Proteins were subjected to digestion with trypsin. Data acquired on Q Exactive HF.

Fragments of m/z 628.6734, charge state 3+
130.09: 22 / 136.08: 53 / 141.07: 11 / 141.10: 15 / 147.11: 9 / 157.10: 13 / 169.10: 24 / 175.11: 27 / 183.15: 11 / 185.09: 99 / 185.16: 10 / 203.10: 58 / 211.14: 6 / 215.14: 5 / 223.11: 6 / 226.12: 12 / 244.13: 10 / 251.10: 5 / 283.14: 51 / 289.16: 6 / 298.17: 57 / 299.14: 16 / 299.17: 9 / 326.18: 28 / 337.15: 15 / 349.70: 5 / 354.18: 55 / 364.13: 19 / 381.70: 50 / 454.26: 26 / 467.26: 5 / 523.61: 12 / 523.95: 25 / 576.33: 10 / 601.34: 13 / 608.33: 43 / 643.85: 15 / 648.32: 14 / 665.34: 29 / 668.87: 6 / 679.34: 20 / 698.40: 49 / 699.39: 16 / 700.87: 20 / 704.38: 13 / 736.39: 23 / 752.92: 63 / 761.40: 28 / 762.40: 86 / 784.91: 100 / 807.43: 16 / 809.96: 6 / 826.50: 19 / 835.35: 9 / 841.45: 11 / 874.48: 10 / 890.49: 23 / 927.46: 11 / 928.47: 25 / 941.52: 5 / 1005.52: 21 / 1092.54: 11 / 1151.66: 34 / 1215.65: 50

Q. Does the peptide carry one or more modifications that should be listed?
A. Yes. To be listed: oxidation on M16.

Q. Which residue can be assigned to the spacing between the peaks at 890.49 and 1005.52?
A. The peaks are 115.03 apart, matching aspartate (D) with residue mass 115.03.

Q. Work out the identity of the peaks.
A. y(14)++ = 784.91; b(2)-H2O = 185.09; y(6) = 762.40; y(14)-CH4SO++ = 752.92; b(2) = 203.10; b(3)-H2O = 298.17; PANA internal = 354.18; PAN internal = 283.14; y(6)++ = 381.70; y(10) = 1215.65; y(6)-CH4SO = 698.40; y(10)++ = 608.33; y(10)-CH4SO = 1151.66; y(5) = 665.34; a(2) = 175.11; PIDK internal = 454.26; PA internal = 169.10; y(7) = 890.49; y(13)++ = 736.39; y(8) = 1005.52; y(12)++ = 700.87; b(14)-H2O++ = 699.39; PA-CO internal = 141.10; y(11)++ = 643.85; y(5)-NH3 = 648.32; y(13)-CH4SO++ = 704.38; y(5)-CH4SO = 601.34; y(14)+++ = 523.61; LP-CO internal = 183.15; y(15)++ = 841.45; DK internal = 244.13; y(10)-CH4SO++ = 576.33; LP internal = 211.14; y(12)-CH4SO++ = 668.87; y(6)-CH4SO++ = 349.70; y(8)-CH4SO = 941.52; TL internal = 215.14

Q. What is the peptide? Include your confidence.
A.
- TTLPANAPIDKPPVFM(+15.99)R (prob. 0.99)